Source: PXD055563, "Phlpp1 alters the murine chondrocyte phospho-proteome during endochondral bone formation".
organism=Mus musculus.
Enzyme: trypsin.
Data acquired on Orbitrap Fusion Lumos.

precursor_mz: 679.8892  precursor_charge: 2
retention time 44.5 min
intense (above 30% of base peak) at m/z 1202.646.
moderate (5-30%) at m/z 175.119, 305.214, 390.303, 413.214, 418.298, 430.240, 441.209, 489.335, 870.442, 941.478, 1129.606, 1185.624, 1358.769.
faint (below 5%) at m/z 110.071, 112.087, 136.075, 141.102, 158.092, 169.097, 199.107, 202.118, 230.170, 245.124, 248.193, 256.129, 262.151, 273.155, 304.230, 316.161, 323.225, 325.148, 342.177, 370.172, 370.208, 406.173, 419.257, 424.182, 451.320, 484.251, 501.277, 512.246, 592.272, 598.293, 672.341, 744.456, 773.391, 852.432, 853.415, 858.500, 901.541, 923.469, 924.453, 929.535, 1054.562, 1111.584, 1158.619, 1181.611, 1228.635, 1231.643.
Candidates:
#1 (tmtpro)-LAPTGNAPASR (prob. 99%)
PTMs: a TMTpro tag on the N-terminus
Molecular formula: C52[13C]7H100N16[15N]2O18
Calculated monoisotopic mass: 1357.7639 Da
Bond coverage: 9 of 10
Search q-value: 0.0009
From protein: Polyadenylate-binding protein (Pabpc4, Q6PHQ9)
Cleavage: one end was not made by the enzyme
Residues the ladder does not order: P8-A9
Peak labels: 112.09 (R-NH3 immonium); 158.09 (y(1)-NH3); 175.12 (y(1)); 245.12 (y(2)-NH3); 256.13 (PTG internal); 262.15 (y(2)); 305.21 (whole tag); 316.16 (y(3)-NH3); 370.17 (PTGN internal); 390.30 (a(1)); 413.21 (y(4)-NH3); 418.30 (b(1)); 430.24 (y(4)); 441.21 (PTGNA internal); 484.25 (y(5)-NH3); 489.34 (b(2)); 501.28 (y(5)); 598.29 (y(6)-NH3); 672.34 (y(7)); 744.46 (b(5)); 773.39 (y(8)); 852.43 (y(9)-H2O); 853.42 (y(9)-NH3); 858.50 (b(6)); 870.44 (y(9)); 901.54 (a(7)); 923.47 (y(10)-H2O); 924.45 (y(10)-NH3); 929.54 (b(7)); 941.48 (y(10)); 1358.77 (precursor)